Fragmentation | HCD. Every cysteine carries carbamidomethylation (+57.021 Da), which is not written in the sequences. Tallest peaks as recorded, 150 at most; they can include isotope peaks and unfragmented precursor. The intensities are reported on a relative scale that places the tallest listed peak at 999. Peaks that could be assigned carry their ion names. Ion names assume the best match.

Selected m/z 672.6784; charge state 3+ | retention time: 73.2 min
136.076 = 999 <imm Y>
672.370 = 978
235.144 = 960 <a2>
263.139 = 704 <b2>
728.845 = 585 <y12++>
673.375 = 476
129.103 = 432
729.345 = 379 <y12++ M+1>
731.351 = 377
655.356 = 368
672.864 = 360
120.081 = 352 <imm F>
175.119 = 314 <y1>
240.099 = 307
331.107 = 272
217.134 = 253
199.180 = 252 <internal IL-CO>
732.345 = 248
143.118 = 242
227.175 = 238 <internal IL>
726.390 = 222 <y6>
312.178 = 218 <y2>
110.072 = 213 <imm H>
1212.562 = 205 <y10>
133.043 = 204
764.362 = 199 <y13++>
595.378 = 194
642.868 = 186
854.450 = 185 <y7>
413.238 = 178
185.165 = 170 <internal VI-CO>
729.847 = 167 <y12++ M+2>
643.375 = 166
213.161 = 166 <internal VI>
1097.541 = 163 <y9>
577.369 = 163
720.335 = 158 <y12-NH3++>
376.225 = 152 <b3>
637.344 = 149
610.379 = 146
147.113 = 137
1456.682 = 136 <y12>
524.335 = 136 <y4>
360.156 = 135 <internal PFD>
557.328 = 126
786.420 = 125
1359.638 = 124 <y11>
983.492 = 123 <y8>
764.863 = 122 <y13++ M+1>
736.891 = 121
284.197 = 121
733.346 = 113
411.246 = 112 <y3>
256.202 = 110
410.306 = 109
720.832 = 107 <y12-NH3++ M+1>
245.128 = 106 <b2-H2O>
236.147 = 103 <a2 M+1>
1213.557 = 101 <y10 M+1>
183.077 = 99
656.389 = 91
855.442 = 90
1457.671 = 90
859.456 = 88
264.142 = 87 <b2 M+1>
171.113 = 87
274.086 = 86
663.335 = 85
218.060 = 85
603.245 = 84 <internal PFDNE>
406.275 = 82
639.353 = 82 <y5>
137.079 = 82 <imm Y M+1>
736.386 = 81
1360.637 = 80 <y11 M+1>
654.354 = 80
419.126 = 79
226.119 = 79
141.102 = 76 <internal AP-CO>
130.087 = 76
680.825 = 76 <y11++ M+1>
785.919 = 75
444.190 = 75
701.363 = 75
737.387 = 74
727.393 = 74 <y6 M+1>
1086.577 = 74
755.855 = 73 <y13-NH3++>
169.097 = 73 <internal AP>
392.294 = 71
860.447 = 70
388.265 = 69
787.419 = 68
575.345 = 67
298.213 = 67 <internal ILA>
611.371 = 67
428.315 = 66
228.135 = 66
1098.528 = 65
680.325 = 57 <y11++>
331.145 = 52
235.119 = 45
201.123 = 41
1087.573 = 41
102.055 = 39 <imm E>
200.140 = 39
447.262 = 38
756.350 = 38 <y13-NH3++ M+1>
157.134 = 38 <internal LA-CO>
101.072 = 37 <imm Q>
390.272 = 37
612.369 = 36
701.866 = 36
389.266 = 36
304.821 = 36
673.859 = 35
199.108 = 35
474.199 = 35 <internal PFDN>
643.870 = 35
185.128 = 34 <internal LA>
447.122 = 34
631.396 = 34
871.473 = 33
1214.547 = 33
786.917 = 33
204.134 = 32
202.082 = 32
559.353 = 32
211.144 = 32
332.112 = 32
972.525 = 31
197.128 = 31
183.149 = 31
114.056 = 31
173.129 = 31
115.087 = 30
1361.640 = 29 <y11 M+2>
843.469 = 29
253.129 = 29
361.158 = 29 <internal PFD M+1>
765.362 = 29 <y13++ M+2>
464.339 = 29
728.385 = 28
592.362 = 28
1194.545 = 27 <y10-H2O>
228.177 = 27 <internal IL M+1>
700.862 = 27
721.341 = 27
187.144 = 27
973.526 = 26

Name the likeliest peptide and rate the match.
* YVILAPFDNEQSDLVHR 99%

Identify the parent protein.
26S proteasome non-ATPase regulatory subunit 12 (PSMD12, O00232), residues 273 to 289.